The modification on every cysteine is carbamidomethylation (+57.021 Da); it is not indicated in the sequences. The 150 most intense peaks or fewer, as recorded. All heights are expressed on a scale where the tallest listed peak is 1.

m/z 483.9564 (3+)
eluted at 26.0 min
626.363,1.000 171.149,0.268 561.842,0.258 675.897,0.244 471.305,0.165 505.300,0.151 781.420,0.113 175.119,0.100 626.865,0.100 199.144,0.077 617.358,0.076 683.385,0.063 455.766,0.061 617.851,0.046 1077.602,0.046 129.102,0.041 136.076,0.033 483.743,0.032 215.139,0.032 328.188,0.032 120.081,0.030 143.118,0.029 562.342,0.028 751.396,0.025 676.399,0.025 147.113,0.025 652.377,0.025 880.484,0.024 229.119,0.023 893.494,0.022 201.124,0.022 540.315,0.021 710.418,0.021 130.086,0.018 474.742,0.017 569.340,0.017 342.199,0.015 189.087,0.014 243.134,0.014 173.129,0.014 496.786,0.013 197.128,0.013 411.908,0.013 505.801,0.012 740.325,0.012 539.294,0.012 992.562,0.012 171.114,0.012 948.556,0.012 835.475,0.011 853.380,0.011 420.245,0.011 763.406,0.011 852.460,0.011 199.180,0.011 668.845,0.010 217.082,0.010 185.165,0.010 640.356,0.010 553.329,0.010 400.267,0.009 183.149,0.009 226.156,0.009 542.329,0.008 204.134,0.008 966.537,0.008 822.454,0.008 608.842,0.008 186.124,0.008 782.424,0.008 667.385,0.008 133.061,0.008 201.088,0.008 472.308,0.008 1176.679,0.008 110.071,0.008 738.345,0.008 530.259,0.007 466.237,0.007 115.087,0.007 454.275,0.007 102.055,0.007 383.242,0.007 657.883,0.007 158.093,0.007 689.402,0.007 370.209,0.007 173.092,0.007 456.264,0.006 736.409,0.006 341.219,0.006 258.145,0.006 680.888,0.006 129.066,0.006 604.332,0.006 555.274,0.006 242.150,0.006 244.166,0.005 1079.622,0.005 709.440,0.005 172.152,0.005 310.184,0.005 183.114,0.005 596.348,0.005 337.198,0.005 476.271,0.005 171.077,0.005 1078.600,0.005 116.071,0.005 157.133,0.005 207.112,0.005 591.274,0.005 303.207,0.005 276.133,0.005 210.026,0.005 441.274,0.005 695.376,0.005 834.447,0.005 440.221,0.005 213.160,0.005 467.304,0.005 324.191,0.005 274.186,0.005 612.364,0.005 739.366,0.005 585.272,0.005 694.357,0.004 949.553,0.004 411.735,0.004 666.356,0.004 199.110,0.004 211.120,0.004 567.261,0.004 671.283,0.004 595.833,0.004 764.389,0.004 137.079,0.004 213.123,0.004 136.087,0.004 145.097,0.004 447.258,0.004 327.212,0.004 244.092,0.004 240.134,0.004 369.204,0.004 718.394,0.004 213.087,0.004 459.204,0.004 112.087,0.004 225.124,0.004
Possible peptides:
1. VVEIVARPDAPKR, 99%
Formula: C64H112N20O18
Monoisotopic mass: 1448.8463 Da
Error: +0.7 ppm
Explained intensity: 74%
Bonds covered: 10 of 12
Order not fixed by the main ion series: P8-D9, P11-K12
Assigned peaks: Imm-E at 102.06; Imm-R-NH3 at 112.09; int VA-CO at 143.12; y1-NH3 at 158.09; int VA at 171.11; a2 at 171.15; a2 13C at 172.15; y1 at 175.12; int IV-CO at 185.17; b2 at 199.14; int VE-CO at 201.12; int PD at 213.09; int IV at 213.16; int EI-CO at 215.14; int EI-H2O at 225.12; int PK at 226.16; int VE at 229.12; int EI at 243.13; int VAR at 327.21; b3 at 328.19; y6++ at 342.20; y3-NH3 at 383.24; y3 at 400.27; y7-NH3++ at 411.74; y7++ at 420.25; b4 at 441.27; y4-NH3 at 454.28; y8++ at 455.77; y8++ 13C at 456.26; y4 at 471.31; y4 13C at 472.31; y9-NH3++ at 496.79; y9++ at 505.30; y9++ 13C at 505.80; y10-NH3++ at 553.33; y10++ at 561.84; y10++ 13C at 562.34; y11-H2O++ at 617.36; y11-NH3++ at 617.85; y11++ at 626.36; y11++ 13C at 626.87; y6-NH3 at 666.36; y12-NH3++ at 667.39; y12++ at 675.90; y12++ 13C at 676.40; y6 at 683.39; y7-NH3 at 822.45; y8-NH3 at 893.49; y9-NH3 at 992.56

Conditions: The specimen is from Lathyrus oleraceus. Conditions of this sample: material: chloroplast membrane fraction; extract: sucrose gradient membrane fraction, in-gel tryptic digest. The sample was digested using trypsin. Spectra from Orbitrap Eclipse.